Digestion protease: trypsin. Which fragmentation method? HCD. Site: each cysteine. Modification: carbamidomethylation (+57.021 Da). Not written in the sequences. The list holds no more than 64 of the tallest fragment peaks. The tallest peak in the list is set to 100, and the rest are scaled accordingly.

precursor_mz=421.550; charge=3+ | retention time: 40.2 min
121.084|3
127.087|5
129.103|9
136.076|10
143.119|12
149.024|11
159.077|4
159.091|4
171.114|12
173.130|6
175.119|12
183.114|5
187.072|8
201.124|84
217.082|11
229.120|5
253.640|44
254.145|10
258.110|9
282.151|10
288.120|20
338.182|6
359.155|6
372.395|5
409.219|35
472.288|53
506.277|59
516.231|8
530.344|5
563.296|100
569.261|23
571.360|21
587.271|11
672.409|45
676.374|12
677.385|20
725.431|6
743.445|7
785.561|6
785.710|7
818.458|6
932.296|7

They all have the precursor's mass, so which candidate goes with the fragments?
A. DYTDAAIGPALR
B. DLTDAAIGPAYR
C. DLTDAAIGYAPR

B (DLTDAAIGPAYR). For the b and y ions, the match counts are 1 for A, 12 for B and 10 for C.

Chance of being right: 0.90
Fragment matches: 175.119 = y1+, 338.182 = y2+, 409.219 = y3+, 506.277 = y4+, 253.640 = y4++, 563.296 = y5+, 282.151 = y5++, 676.374 = y6+, 818.458 = y8+, 229.120 = b2+, 516.231 = b5+, 587.271 = b6+, 569.261 = b6-H2O+, 201.124 = a2+, 143.119 = internal IG-CO, 159.077 = internal DA-CO, 171.114 = internal IG, 187.072 = internal DA, 217.082 = internal TD, 258.110 = internal DAA, 288.120 = internal TDA, 359.155 = internal TDAA, 136.076 = immonium Y